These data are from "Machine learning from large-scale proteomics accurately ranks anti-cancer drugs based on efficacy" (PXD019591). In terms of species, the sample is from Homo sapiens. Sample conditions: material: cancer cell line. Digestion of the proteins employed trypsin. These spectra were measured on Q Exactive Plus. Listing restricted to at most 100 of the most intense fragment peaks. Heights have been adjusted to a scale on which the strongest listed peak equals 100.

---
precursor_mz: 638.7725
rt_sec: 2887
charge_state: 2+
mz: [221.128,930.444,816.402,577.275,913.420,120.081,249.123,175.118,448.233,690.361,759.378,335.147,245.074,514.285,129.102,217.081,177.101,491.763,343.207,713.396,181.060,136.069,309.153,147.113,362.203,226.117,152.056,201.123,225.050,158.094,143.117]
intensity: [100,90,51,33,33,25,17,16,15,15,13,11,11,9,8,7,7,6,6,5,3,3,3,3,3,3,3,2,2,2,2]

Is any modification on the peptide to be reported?
Reportable modification: yes; phosphorylation on S5 and carbamidomethylation on C9.

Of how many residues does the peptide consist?
A total of 10 residues.

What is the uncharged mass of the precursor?
The neutral mass is 1275.530 Da, from (m/z − 1.00728) × 2.

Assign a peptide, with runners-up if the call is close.
TFNGS[Phospho]IELC[Carbamidomethyl]R [very strong, 99%]

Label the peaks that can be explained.
y1+	175.118
y2+	335.147
y3+	448.233
y4+	577.275
y5+	690.361
b2+	249.123
y1-NH3+	158.094
y6-H3PO4+	759.378
y7-H3PO4+	816.402
y8-H3PO4+	930.444
a2+	221.128
imm(F)	120.081

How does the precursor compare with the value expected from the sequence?
The m/z calculates to 638.7732, so the error is -1.1 ppm.